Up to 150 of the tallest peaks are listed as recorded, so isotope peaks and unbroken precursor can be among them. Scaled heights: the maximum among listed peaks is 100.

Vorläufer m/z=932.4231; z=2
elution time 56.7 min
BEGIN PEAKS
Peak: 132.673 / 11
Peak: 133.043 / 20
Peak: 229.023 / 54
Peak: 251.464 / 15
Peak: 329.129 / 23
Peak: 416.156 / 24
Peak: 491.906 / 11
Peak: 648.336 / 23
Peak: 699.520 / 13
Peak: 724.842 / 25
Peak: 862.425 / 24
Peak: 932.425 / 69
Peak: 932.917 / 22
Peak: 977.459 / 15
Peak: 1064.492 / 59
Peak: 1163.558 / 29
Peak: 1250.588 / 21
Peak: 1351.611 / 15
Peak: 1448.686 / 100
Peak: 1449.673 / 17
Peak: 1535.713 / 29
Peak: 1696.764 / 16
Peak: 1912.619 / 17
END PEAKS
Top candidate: APC(cam)SPTSVSDVDSDALSR, 99%
Monoisotopic mass: 1862.8316 Da; Precursor mass error: +0.0 ppm; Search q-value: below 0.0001; From protein: Kinase non-catalytic C-lobe domain-containing protein 1 (KNDC1, Q76NI1); Position in protein: 1010-1027; Protein's organism: Homo sapiens; Measured neutral mass: 1862.832 Da; Order not fixed by the main ion series: A1-C3, V11-D12, S13-R18
Annotated peaks: 1448.686 y14, 932.425 parent(2+), 1064.492 y10, 1535.713 y15, 1163.558 y11, 724.842 y14(2+), 862.425 y8, 416.156 b4, 329.129 b3, 648.336 y6, 1250.588 y12, 133.043 immonium C(cam), 977.459 y9, 1351.611 y13

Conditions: Derived from Homo sapiens. For digestion, trypsin was used. Acquired on Orbitrap Eclipse with HCD.